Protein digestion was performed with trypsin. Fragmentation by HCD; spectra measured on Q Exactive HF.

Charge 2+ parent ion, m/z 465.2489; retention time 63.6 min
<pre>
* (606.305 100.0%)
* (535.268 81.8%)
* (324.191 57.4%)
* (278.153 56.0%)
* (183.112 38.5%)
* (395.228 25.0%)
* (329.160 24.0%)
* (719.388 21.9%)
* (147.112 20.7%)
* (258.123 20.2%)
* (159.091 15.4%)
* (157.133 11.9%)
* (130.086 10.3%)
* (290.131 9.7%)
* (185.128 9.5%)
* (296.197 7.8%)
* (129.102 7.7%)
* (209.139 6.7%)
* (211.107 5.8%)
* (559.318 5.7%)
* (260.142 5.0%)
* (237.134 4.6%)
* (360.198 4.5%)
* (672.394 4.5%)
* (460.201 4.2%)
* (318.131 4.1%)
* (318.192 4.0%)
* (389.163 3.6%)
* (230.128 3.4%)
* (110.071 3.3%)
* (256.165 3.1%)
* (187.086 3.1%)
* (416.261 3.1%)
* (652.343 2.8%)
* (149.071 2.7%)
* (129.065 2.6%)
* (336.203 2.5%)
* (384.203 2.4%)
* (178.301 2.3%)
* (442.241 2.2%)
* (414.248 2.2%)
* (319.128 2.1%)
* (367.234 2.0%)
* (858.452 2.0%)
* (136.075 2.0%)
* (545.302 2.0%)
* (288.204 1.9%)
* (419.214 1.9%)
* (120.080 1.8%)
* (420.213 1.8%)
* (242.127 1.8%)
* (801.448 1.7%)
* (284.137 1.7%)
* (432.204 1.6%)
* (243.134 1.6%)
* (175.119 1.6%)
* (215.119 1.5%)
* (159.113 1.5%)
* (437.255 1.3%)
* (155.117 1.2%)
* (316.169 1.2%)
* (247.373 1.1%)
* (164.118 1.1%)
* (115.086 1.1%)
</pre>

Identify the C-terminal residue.
K, that is, lysine.

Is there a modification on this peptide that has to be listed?
Affirmative: cyclisation to pyroglutamate on the N-terminus.

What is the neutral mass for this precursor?
Neutral mass = 2 × (m/z − 1.00728) = 928.483 Da.

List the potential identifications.
[Gln->pyro-Glu]-QVLAAWMK (prob. 0.99)

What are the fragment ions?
[(147.112, "y1"), (278.153, "y2"), (535.268, "y4"), (606.305, "y5"), (719.388, "y6"), (360.198, "y6^2"), (211.107, "b2"), (324.191, "b3"), (395.228, "b4"), (652.343, "b6"), (129.102, "y1-H2O"), (130.086, "y1-NH3"), (260.142, "y2-H2O"), (183.112, "a2"), (296.197, "a3"), (367.234, "a4"), (157.133, "int(LA-CO)"), (185.128, "int(LA)"), (230.128, "int(AW-CO)"), (256.165, "int(LAA)"), (258.123, "int(AW)"), (329.160, "int(AAW)"), (389.163, "int(AWM)"), (442.241, "int(LAAW)"), (460.201, "int(AAWM)"), (159.091, "imm W")]

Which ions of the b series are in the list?
b2, b3, b4 and b6.

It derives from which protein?
5'-nucleotidase domain-containing protein 2 (NT5DC2, Q9H857), residues 421 to 428.

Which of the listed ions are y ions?
y1, y2, y4, y5 and y6.